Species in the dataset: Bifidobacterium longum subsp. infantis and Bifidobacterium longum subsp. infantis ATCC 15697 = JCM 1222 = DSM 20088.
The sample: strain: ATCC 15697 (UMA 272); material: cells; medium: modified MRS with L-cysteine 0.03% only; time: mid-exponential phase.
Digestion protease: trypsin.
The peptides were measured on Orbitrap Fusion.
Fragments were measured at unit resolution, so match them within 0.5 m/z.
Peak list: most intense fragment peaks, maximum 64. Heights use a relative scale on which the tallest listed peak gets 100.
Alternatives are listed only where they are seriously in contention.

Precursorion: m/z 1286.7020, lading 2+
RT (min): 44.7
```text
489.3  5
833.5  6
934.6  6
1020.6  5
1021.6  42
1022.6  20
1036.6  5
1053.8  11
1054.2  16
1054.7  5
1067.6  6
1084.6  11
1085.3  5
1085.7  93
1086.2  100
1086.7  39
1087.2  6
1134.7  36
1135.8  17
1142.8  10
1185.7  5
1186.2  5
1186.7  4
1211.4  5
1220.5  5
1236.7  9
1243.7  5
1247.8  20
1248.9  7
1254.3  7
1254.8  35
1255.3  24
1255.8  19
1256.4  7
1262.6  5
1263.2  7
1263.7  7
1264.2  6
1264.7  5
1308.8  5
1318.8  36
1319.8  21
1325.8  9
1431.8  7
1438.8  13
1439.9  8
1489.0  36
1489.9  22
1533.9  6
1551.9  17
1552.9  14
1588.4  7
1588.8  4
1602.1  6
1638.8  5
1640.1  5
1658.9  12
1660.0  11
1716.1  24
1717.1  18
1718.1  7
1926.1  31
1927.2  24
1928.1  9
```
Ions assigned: 489.3 y4, 833.5 y8, 934.6 y9 +T, 1021.6 y10 +S, 1134.7 y11 +I, 1247.8 y12 +I, 1318.8 y13 +A, 1431.8 y14 +I, 1489.0 y15 +G, 1602.1 y16 +L, 1658.9 y17 +G, 1716.1 y18 +G, 1926.1 y20 +PL, 1085.7 y22(2+) +PM[Oxidation], 1185.7 y24(2+) +SL, 1084.6 b11, 1254.8 b13 +GI, 1325.8 b14 +A, 1438.8 b15 +I, 1551.9 b16 +I, 1067.6 b11-NH3, 1236.7 b13-H2O, 1533.9 b16-H2O, 1022.6 y10+i, 1135.8 y11+i, 1248.9 y12+i, 1319.8 y13+i, 1439.9 b15+i, 1489.9 y15+i, 1552.9 b16+i, 1660.0 y17+i, 1717.1 y18+i, 1927.2 y20+i
Rank 1: SDSLPM[Oxidation]PLGGLGIAIISTSSGLLTQK (very high)
Share of listed intensity explained: 64%
Bond coverage: 15 of 25
Species: Bifidobacterium longum
Observed mass: 2571.389 Da
Order taken from the database: S1-D2, S3-L4, P5-M6, P7-L8, S19-L22, L23-K26